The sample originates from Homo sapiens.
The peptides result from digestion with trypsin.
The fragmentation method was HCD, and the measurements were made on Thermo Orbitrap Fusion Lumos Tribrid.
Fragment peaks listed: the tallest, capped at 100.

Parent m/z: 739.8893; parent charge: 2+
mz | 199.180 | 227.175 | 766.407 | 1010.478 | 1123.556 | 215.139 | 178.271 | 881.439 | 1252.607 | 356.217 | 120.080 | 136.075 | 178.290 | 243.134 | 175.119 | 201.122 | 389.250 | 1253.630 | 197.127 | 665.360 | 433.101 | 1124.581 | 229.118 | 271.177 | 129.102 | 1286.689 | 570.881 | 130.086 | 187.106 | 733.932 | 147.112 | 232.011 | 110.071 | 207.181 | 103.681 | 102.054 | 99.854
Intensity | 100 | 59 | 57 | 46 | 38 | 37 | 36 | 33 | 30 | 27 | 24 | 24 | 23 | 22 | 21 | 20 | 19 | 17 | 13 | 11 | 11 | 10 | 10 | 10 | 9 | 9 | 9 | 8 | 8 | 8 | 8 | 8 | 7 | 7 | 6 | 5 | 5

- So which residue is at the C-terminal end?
  R (arginine).

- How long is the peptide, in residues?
  It has 12 residues.

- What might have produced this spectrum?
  {"IIEIEDTFETLR": 0.99}

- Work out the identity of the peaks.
  175.12 is y1 | 389.25 is y3 | 665.36 is y5 | 766.41 is y6 | 881.44 is y7 | 1010.48 is y8 | 1123.56 is y9 | 1252.61 is y10 | 227.18 is b2 | 356.22 is b3 | 271.18 is y2-NH3 | 199.18 is a2 | 197.13 is int TL-H2O | 215.14 is int TL | 243.13 is int IE | 102.05 is imm(E) | 120.08 is imm(F)

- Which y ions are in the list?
  y1, y3, y5, y6, y7, y8, y9 and y10.

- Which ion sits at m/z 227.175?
  m/z 227.175, ion b2, the first 2 residues (II), charge 1+.

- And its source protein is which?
  Transforming growth factor-beta-induced protein ig-h3 (TGFBI, Q15582), residues 246 to 257.